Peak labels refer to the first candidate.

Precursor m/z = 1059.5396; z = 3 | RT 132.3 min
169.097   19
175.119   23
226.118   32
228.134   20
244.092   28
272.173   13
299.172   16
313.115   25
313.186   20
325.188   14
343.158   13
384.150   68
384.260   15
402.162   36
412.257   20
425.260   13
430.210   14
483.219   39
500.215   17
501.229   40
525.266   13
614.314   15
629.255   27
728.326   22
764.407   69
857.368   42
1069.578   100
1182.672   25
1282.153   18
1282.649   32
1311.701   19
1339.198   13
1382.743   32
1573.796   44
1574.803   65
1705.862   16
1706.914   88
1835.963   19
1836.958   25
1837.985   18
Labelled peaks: 1069.578 = y9+; 1706.914 = y15+; 384.150 = b5-H2O+; 501.229 = b6+; 483.219 = b6-H2O+; 402.162 = b5+; 1382.743 = y12+; 226.118 = internal PQ; 1282.649 = y23++ M+1; 244.092 = internal ADG; 629.255 = internal PAMAEE; 1182.672 = y10+; 1836.958 = y16+ M+1; 313.115 = b4-H2O+; 175.119 = y1+; 228.134 = internal QV; 1835.963 = y16+; 1311.701 = y11+; 169.097 = internal PA; 1282.153 = y23++; 500.215 = internal PAMAE; 299.172 = internal QVA; 614.314 = b7+; 325.188 = internal PQV; 425.260 = y3+; 343.158 = internal DGAV; 525.266 = internal PQVAE
Possible sequences: {"SADGAVLPAMAEEVEPQVAELPAFETVLHR": "probable, 90%"}
Error: +3.5 ppm
Explained intensity: 69%
Backbone bonds with an ion: 11 of 29
Protein match: Uncharacterized protein (SPOA0123, Q5LLA3)
Location: 523-552
Taxon: Ruegeria pomeroyi
Order not shown by the fragments: S1-A5, P8-V14, P16-V18, P22-V27, L28-H29
Probably co-isolated: AAIGVMPQELNLDPFFTPR (2+), giving 272.173 = y2+; 313.186 = b4+; 412.257 = b5+; 764.407 = y6+; 1573.796 = y13+

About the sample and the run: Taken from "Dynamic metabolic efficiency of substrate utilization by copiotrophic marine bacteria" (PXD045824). Species listed for the study: Alteromonas macleodii and Ruegeria pomeroyi DSS-3. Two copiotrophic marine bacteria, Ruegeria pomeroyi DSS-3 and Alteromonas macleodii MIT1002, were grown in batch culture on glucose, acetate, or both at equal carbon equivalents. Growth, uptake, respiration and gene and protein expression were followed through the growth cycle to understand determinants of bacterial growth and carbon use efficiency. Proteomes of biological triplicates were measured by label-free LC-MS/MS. Sample conditions: strain: DSS-3; material: cells; medium: glucose + acetate. The proteins were cleaved with trypsin. Acquisition was done on Orbitrap Fusion.